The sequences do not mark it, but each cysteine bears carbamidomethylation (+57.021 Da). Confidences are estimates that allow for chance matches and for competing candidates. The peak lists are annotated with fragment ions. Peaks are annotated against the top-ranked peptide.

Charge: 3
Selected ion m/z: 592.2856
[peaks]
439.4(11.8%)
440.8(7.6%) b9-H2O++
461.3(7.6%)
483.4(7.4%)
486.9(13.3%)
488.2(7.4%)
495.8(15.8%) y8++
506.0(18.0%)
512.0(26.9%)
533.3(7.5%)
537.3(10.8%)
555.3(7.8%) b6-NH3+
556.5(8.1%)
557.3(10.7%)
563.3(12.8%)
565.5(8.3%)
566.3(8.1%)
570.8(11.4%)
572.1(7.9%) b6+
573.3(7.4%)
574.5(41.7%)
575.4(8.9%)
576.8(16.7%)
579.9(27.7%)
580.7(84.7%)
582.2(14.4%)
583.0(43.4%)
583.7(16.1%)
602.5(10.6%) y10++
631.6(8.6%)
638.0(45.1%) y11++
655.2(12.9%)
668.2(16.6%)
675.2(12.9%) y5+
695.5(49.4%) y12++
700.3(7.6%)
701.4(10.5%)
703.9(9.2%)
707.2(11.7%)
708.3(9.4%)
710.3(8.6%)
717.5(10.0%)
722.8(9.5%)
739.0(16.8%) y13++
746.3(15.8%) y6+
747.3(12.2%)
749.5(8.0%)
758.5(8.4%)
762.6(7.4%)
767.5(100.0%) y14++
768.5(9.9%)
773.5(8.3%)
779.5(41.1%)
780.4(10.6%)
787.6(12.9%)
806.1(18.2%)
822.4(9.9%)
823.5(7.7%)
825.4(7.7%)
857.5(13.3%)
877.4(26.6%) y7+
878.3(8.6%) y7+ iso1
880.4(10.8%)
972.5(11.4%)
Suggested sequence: QLGSDANVIMADEFHK (99%)
Modified residues: none
Elemental formula: C76H119N21O26S
Cleavages seen: 9 of 15
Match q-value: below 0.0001
Measured neutral mass: 1773.835 Da
Stretches of unproven order: Q1-L2, N7-V8, D12-K16

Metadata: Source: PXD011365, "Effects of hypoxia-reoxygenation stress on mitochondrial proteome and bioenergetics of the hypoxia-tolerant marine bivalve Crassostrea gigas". Species of origin: Magallana gigas. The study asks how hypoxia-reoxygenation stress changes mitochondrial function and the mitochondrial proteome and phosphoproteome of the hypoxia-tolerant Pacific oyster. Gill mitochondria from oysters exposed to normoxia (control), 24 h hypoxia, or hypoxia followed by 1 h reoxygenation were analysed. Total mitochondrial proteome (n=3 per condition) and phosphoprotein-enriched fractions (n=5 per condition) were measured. Recorded for this sample: material: gill mitochondria; extract: phosphoprotein-enriched mitochondrial proteins. Digest: trypsin. Fragment m/z values are accurate only to about 0.5.